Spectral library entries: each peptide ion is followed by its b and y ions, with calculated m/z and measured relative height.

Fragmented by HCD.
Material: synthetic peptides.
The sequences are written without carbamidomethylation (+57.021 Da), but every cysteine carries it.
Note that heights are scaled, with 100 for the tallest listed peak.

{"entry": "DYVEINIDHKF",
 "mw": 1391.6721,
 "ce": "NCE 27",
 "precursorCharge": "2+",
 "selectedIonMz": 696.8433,
 "ions": [[166.086, 2, "y1"], [279.098, 100, "b2"], [294.181, 12, "y2"], [378.166, 36, "b3"], [387.201, 1, "y6++"], [431.240, 26, "y3"], [443.743, 4, "y7++"], [507.209, 30, "b4"], [546.267, 15, "y4"], [557.798, 37, "y9++"], [614.304, 1, "b10++"], [620.293, 5, "b5"], [639.330, 7, "y10++"], [659.351, 9, "y5"], [734.336, 3, "b6"], [773.394, 37, "y6"], [847.420, 2, "b7"], [886.478, 34, "y7"], [962.447, 1, "b8"], [1015.521, 55, "y8"], [1099.505, 2, "b9"], [1114.589, 25, "y9"], [1227.600, 1, "b10"]]}

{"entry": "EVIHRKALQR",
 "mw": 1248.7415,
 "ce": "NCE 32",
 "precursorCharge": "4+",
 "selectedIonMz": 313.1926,
 "ions": [[175.119, 48, "y1"], [303.178, 44, "y2"], [303.523, 62, "y7+++"], [386.251, 22, "y6++"], [416.262, 18, "y3"], [454.780, 100, "y7++"], [487.299, 14, "y4"], [615.394, 22, "y5"]]}

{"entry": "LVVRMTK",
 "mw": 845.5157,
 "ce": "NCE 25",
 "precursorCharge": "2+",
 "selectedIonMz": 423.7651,
 "ions": [[147.113, 18, "y1"], [213.160, 26, "b2"], [248.160, 4, "y2"], [317.689, 4, "y5++"], [367.223, 13, "y6++"], [379.201, 1, "y3"], [468.329, 4, "b4"], [535.302, 9, "y4"], [599.370, 5, "b5"], [634.370, 100, "y5"], [700.417, 18, "b6"], [733.439, 29, "y6"]]}